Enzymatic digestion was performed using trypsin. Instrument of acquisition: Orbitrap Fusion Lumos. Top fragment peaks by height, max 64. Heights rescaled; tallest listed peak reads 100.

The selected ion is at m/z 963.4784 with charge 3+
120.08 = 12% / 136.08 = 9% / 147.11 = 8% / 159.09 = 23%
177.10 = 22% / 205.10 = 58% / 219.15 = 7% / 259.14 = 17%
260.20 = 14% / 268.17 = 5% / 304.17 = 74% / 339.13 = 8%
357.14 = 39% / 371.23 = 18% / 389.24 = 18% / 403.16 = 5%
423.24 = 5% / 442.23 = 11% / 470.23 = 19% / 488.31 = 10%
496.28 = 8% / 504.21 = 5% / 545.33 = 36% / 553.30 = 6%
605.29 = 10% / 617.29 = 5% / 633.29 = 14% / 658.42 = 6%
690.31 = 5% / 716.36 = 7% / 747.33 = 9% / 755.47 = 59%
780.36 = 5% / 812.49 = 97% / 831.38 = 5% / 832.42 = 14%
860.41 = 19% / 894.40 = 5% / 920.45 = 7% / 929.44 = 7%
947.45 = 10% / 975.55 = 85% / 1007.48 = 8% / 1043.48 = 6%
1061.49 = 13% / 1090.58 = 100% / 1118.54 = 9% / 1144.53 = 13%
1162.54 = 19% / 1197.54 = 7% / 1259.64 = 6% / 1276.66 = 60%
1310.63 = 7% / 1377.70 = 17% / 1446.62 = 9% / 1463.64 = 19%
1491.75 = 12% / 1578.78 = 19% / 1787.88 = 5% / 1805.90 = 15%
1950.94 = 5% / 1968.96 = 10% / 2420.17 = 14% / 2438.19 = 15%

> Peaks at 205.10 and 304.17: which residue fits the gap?
The difference is 99.07, which corresponds to valine (V), residue mass 99.07.

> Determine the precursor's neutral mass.
A neutral mass of 2887.413 Da follows from (m/z − 1.00728) × 3.

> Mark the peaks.
y1 +K at 147.11, y2 +L at 260.20, y3 +E at 389.24, y4 +V at 488.31, y5 +G at 545.33, y6 +L at 658.42, y7 +P at 755.47, y8 +G at 812.49, y9 +Y at 975.55, y10 +D at 1090.58, y11 +W at 1276.66, y12 +T at 1377.70, y13 +N at 1491.75, y14 +S at 1578.78, y17 +GGL at 1805.90, y18 +Y at 1968.96, y23 at 2438.19, b2 +GF at 205.10, b3 +V at 304.17, b9 at 920.45, b13 at 1310.63, y3-H2O at 371.23, y11-NH3 at 1259.64, y17-H2O at 1787.88, y23-H2O at 2420.17, a2 at 177.10, GPL internal at 268.17, PGSD internal at 357.14, TWD internal at 403.16, PGSDI internal at 470.23, PLGVE internal at 496.28, PGSDIY internal at 633.29, Imm-F at 120.08, Imm-Y at 136.08, Imm-W at 159.09

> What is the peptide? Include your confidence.
#1 GFVFPGSDIYGGLSNTWDYGPLGVELK, 0.99